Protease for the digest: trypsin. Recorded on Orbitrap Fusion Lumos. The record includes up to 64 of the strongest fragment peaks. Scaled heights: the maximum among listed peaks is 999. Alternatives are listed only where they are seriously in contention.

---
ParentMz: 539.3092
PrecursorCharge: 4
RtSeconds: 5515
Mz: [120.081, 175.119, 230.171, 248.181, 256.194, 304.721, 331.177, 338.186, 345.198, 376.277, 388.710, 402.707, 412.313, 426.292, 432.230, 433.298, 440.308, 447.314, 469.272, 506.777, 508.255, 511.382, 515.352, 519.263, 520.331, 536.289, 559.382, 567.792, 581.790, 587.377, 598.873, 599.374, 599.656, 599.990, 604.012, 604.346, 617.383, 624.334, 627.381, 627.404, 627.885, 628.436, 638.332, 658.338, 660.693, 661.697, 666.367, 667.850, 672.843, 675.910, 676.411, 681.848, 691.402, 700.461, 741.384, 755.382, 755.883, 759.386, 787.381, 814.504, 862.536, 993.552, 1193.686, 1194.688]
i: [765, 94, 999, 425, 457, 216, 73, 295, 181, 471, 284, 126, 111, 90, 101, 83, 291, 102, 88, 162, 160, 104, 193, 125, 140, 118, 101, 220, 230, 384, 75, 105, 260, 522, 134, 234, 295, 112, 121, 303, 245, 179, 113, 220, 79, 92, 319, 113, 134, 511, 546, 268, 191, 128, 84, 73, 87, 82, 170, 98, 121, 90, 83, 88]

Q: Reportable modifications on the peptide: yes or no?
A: Modified: yes (a TMT 6/10/11-plex tag on the N-terminus and a TMT 6/10/11-plex tag on K15).

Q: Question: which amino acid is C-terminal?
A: That is lysine (K).

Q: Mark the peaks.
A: 376.277 = y1, 598.873 = y8^2, 627.381 = y9^2, 675.910 = y10^2, 604.012 = y14^3, 345.198 = b1, 432.230 = b2, 519.263 = b3, 338.186 = b4^2, 402.707 = b5^2, 508.255 = b8^2, 581.790 = b9^2, 638.332 = b10^2, 681.848 = b11^2, 755.382 = b12^2, 515.352 = y2-17, 628.436 = y3-17, 862.536 = y5-17, 658.338 = b4-17, 787.381 = b5-17, 672.843 = b11-18^2, 120.081 = imm(F), 230.171 = tag ion, 599.374 = y8^2+i, 604.346 = y14^3+i, 676.411 = y10^2+i, 755.883 = b12^2+i

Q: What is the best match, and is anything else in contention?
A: (+229.16)-DSSREPGGFLSFLRK(+229.16)
P(correct): 99%

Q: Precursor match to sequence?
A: Calc. m/z 539.3072, error +3.6 ppm.

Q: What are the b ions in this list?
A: b1, b2, b3, b4, b5, b8, b9, b10, b11 and b12.

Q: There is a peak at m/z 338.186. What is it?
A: The ion at m/z 338.186 is b4^2, corresponding to the first 4 residues (DSSR), charge 2+.

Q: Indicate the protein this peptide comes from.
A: Ankyrin-1 (Ank1, Q02357), residues 1327 to 1341.